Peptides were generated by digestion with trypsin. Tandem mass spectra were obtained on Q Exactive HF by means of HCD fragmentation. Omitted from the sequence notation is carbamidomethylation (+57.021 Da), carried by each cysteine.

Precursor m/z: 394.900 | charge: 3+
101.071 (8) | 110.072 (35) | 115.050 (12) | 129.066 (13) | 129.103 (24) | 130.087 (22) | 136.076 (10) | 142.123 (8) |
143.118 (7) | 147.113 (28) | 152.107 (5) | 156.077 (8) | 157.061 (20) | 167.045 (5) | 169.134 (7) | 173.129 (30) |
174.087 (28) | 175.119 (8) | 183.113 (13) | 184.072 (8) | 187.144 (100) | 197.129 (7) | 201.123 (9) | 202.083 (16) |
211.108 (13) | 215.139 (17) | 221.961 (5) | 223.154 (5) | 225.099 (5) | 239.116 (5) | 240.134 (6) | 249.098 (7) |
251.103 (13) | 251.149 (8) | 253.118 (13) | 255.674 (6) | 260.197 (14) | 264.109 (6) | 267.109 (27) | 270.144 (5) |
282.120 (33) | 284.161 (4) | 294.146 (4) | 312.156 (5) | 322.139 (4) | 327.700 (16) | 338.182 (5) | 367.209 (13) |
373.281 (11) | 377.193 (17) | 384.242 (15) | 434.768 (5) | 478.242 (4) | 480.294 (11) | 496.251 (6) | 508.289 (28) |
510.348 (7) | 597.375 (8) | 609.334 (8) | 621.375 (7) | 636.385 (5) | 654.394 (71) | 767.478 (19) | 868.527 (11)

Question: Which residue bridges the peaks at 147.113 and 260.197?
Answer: The difference is 113.084, which corresponds to leucine or isoleucine (L/I), residue mass 113.084.

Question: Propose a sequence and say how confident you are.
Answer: NSLTLGSHILK [99%]

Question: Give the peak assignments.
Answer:
y(1): 147.113
y(2): 260.197
y(3): 373.281
y(3)++: 187.144
y(4)++: 255.674
y(5): 597.375
y(6): 654.394
y(6)++: 327.700
y(7): 767.478
y(7)++: 384.242
y(8): 868.527
y(8)++: 434.768
b(2): 202.083
y(1)-H2O: 129.103
y(1)-NH3: 130.087
y(6)-H2O: 636.385
b(2)-H2O: 184.072
a(2): 174.087
int SL-CO: 173.129
int SL-H2O: 183.113
int LT-H2O: 197.129
int SL: 201.123
int LT: 215.139
int HI-CO: 223.154
int SH: 225.099
int HI: 251.149
int GSH-H2O: 264.109
int GSH: 282.120
int SHI: 338.182
immonium H: 110.072

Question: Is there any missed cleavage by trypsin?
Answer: Zero.